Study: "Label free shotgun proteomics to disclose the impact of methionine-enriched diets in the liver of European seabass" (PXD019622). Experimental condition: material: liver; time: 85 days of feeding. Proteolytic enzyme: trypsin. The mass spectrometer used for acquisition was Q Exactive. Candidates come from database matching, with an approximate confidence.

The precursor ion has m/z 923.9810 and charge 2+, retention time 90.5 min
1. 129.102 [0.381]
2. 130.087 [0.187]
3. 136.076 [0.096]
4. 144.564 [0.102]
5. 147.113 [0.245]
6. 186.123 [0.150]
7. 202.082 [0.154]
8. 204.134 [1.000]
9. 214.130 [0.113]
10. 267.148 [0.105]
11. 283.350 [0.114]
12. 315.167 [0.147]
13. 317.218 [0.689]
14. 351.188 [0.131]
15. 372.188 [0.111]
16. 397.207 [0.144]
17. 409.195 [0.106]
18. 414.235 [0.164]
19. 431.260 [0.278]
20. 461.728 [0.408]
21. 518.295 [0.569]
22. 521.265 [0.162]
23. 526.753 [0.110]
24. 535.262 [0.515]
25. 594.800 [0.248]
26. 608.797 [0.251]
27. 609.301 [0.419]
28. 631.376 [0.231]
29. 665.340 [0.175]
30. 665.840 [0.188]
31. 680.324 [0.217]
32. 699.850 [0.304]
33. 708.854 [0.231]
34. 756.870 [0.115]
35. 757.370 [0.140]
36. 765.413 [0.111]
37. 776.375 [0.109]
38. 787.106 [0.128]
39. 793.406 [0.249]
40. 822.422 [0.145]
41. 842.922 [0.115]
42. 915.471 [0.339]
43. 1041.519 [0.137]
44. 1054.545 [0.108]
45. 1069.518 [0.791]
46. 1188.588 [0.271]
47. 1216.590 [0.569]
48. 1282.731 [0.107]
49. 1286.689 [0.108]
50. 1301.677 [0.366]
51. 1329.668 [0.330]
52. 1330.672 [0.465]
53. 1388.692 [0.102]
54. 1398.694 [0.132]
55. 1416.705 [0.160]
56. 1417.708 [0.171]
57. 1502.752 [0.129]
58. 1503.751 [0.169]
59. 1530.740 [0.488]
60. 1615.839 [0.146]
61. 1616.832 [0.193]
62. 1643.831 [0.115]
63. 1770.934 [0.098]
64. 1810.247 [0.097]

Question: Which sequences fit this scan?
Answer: RGHTNNLEFFLSNIGK
Conf.: 99%
Other candidates: none in contention

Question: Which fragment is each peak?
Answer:
204.13  y_2+
1069.52  b_9+
317.22  y_3+
1216.59  b_10+
518.30  y_5+
535.26  b_9++
1530.74  b_13+
1330.67  b_11+ 13C
461.73  b_8++
129.10  y_1-H2O+
1301.68  a_11+
915.47  precursor-NH3++
1329.67  b_11+
699.85  b_12-H2O++
431.26  y_4+
1188.59  a_10+
608.80  b_10++
793.41  b_7+
147.11  y_1+
708.85  b_12++
631.38  y_6+
680.32  b_6+
1616.83  a_14+ 13C
665.84  b_11++ 13C
130.09  y_1-NH3+
665.34  b_11++
1417.71  b_12+ 13C
1503.75  a_13+ 13C
414.24  y_4-NH3+
1416.71  b_12+
202.08  int SN
186.12  y_2-H2O+
315.17  int LSN
1615.84  a_14+
822.42  b_14++
757.37  b_13-NH3++
1041.52  a_9+
1398.69  b_12-H2O+
351.19  b_3+
1502.75  a_13+
756.87  b_13-H2O++
1643.83  b_14+
214.13  b_2+
765.41  a_7+
372.19  int SNIG
526.75  b_9-NH3++
776.38  b_7-NH3+

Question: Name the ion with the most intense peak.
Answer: m/z 204.134: y_2+, the last 2 residues (GK), charge 1+.

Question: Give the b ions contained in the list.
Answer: b2, b3, b6, b7, b8, b9, b10, b11, b12, b13 and b14.

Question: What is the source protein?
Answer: Fatty acid synthase (A0A8C4H7B7), residues 823 to 838 (shared; other genes: 6).